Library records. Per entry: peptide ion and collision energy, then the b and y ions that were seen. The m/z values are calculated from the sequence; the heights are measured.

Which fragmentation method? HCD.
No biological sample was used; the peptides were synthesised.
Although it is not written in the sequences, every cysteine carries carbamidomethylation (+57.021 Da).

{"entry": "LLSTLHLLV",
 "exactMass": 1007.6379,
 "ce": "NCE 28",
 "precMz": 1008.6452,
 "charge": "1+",
 "mz_values": [227.175,415.255,481.313,528.339,594.397,665.398,778.482,782.477,891.566],
 "intensity_values": [2.0,5.0,29.0,4.0,4.0,73.0,100.0,6.0,60.0],
 "ann": ["b2","b4","y4","b5","y5","b6","b7","y7","b8"]}

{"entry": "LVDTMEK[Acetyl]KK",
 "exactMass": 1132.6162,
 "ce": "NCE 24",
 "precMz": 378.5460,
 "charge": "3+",
 "mz_values": [147.113,213.160,275.208,353.202,403.726,445.313,461.239,510.773,574.356,705.396,806.444,921.471],
 "intensity_values": [4.0,8.0,3.0,8.0,33.0,5.0,100.0,64.0,14.0,17.0,9.0,5.0],
 "ann": ["y1","b2","y2","y5²⁺","y6²⁺","y3","y7²⁺","y8²⁺","y4","y5","y6","y7"]}

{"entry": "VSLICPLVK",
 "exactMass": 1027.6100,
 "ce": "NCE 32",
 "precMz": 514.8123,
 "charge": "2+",
 "mz_values": [147.113,187.108,246.181,300.192,308.678,359.265,365.220,413.276,421.762,456.318,616.349,670.359,729.433,783.443,842.517,929.549],
 "intensity_values": [12.0,52.0,12.0,11.0,3.0,5.0,15.0,2.0,7.0,96.0,100.0,1.0,79.0,4.0,48.0,62.0],
 "ann": ["y1","b2","y2","b3","y5²⁺","y3","y6²⁺","b4","y7²⁺","y4","y5","b6","y6","b7","y7","y8"]}

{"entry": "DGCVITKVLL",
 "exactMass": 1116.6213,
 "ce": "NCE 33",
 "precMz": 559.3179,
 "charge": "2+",
 "mz_values": [132.102,173.056,245.186,333.086,387.694,432.155,437.229,472.349,473.294,545.239,573.397,646.286,686.481,774.381,785.549,873.450,986.534],
 "intensity_values": [44.0,12.0,40.0,100.0,14.0,34.0,3.0,15.0,2.0,27.0,30.0,21.0,33.0,16.0,11.0,58.0,11.0],
 "ann": ["y1","b2","y2","b3","b7²⁺","b4","b8²⁺","y4","y8²⁺","b5","y5","b6","y6","b7","y7","b8","b9"]}